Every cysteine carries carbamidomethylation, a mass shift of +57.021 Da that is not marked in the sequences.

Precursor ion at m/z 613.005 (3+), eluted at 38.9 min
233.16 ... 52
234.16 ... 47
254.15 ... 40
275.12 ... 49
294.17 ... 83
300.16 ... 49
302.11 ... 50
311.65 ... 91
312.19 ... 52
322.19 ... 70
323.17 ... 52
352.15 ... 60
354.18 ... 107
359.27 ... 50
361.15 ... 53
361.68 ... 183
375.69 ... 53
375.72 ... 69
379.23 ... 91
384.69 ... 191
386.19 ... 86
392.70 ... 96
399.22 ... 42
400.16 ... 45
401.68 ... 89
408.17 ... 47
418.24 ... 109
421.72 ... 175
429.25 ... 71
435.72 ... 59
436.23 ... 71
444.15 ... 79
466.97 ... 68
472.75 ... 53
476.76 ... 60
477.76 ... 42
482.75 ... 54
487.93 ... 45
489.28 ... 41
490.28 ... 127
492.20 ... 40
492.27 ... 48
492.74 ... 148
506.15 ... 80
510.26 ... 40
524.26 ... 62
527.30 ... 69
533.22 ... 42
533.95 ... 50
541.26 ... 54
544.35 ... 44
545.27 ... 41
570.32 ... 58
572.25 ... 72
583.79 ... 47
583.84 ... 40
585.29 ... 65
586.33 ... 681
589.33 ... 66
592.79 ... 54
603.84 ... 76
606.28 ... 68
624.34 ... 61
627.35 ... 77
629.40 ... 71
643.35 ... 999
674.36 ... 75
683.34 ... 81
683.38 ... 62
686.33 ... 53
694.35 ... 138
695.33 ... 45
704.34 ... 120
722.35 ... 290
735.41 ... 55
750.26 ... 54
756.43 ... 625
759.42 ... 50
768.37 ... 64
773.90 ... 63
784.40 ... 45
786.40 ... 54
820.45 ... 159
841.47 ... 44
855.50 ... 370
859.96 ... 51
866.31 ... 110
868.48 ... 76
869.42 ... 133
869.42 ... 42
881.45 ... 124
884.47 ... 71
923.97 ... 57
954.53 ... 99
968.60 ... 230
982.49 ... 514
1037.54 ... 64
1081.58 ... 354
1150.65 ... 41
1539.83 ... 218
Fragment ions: 418.24 is y4, 489.28 is y5, 586.33 is y6, 643.35 is y7, 756.43 is y8, 855.50 is y9, 968.60 is y10, 1539.83 is y15, 868.48 is y17++, 399.22 is b4, 585.29 is b6, 722.35 is b7, 361.68 is b7++, 869.42 is b8, 982.49 is b9, 1081.58 is b10, 859.96 is y17-NH3++, 704.34 is b7-H2O, 482.75 is b9-H2O++, 694.35 is a7, 400.16 is int DHF
Assignment: TPVTADHFLVLGPAGSVR
P(correct): 0.99
Lower-ranked matches: none
Calculated mass: 1835.9894 Da
Share of listed intensity explained: 50%
Protein: Electron transfer flavoprotein-ubiquinone oxidoreductase (BruAb1_0640, Q57EB9)
Protein positions: 83-100
Taxon: Brucella abortus
Precursor neutral mass: 1835.993 Da
Residues the ladder does not order: P2-V3, A5-D6, G15-R18

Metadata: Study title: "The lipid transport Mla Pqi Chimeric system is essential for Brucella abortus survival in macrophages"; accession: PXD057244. Biological source: Brucella abortus. Digestion enzyme: trypsin. MS instrument: timsTOF Pro.